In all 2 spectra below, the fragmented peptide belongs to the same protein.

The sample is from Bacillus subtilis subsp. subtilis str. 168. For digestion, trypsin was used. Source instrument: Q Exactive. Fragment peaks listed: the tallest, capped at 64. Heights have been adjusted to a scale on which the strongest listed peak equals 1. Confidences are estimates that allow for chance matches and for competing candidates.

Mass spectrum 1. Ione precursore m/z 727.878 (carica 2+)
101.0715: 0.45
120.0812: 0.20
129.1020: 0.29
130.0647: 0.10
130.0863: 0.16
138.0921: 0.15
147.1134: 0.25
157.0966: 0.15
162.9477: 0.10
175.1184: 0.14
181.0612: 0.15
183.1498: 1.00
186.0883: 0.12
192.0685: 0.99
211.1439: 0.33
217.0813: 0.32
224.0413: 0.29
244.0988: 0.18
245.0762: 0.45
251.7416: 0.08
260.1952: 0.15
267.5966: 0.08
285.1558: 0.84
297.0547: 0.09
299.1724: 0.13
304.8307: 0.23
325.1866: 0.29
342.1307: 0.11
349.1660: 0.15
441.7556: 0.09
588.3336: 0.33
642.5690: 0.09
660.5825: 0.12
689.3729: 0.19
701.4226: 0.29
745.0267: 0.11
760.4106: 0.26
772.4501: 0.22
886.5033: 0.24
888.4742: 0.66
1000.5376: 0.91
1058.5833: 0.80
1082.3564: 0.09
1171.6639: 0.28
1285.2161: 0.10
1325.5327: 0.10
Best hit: DEPINNALAEQLK
Confidence: 0.99
Annotation:
* 101.0715 = imm. Q
* 129.1020 = y1-H2O
* 130.0863 = y1-NH3
* 147.1134 = y1
* 217.0813 = a2
* 245.0762 = b2
* 260.1952 = y2
* 299.1724 = internal NAL
* 325.1866 = internal PIN
* 342.1307 = b3
* 588.3336 = y5
* 701.4226 = y6
* 772.4501 = y7
* 886.5033 = y8
* 1000.5376 = y9

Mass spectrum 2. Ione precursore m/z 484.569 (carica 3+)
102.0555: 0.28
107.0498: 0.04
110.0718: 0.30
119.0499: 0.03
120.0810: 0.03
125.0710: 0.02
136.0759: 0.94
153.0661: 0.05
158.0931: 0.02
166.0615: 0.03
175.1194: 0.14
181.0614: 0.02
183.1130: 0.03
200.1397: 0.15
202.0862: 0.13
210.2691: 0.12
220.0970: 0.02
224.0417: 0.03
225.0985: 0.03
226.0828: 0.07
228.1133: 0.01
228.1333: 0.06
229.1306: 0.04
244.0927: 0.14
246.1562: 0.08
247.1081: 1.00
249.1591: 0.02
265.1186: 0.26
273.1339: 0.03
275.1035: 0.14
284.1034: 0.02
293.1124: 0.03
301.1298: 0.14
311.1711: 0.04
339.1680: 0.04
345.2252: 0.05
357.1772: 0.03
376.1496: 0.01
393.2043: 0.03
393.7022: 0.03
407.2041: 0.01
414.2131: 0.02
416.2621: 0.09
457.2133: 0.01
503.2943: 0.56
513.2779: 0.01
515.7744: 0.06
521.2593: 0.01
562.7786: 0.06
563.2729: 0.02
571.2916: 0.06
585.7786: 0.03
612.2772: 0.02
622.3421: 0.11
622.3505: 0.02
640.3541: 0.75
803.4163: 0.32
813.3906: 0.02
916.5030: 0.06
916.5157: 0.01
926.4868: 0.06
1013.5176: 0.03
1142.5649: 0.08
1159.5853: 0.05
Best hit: EYENLYHSAVAR
Confidence: 0.99
Annotation:
* 102.0555 = a1
* 110.0718 = imm. H
* 136.0759 = imm. Y
* 158.0931 = y1-NH3
* 175.1194 = y1
* 200.1397 = internal NL-CO
* 225.0985 = internal HS
* 226.0828 = internal EN-H2O
* 228.1333 = internal NL
* 229.1306 = y2-NH3
* 244.0927 = internal EN
* 246.1562 = y2
* 265.1186 = a2
* 273.1339 = internal YH-CO
* 275.1035 = b2-H2O
* 293.1124 = b2
* 301.1298 = internal YH
* 339.1680 = internal ENL-H2O
* 345.2252 = y3
* 357.1772 = internal ENL
* 393.2043 = y7-H2O²⁺
* 393.7022 = y7-NH3²⁺
* 414.2131 = internal LYH
* 416.2621 = y4
* 503.2943 = y5
* 515.7744 = y9²⁺
* 571.2916 = y10-H2O²⁺
* 622.3421 = y6-H2O
* 640.3541 = y6
* 803.4163 = y7
* 916.5030 = y8
* 1013.5176 = y9-NH3
* 1142.5649 = y10-NH3
* 1159.5853 = y10

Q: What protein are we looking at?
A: DNA topoisomerase 3 (topB, P96583).

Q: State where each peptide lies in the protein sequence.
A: EYENLYHSAVAR (152-163), DEPINNALAEQLK (709-721).

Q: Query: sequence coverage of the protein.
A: Coverage by residue: 25 of 727 (3%).